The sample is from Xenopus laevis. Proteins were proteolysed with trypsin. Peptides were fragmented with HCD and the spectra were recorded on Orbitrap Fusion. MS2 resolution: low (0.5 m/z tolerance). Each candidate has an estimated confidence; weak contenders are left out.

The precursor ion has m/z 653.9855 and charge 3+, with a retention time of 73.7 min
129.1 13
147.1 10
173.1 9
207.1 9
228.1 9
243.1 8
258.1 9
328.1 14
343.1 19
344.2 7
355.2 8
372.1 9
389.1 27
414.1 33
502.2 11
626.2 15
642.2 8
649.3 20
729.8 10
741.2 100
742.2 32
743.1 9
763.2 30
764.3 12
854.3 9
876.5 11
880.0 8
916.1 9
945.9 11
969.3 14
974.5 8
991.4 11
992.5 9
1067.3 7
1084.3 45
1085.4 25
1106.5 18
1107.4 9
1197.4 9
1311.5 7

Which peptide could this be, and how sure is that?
{"RADAPDDLDDLNFLNQK": "near certain"}

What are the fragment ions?
741.2: b7; 1084.3: b10; 414.1: b4; 742.2: b7 iso1; 763.2: y6; 389.1: y3; 1085.4: b10 iso1; 649.3: y5; 343.1: b3; 1106.5: y9; 626.2: b6; 969.3: b9; 764.3: y6 iso1; 991.4: y8; 502.2: y4; 876.5: y7; 147.1: y1; 729.8: b13 2+; 854.3: b8; 228.1: b2; 1197.4: b11; 372.1: y3-NH3; 1107.4: y9 iso1; 992.5: y8 iso1; 258.1: y2-NH3; 1311.5: b12; 1067.3: b10-NH3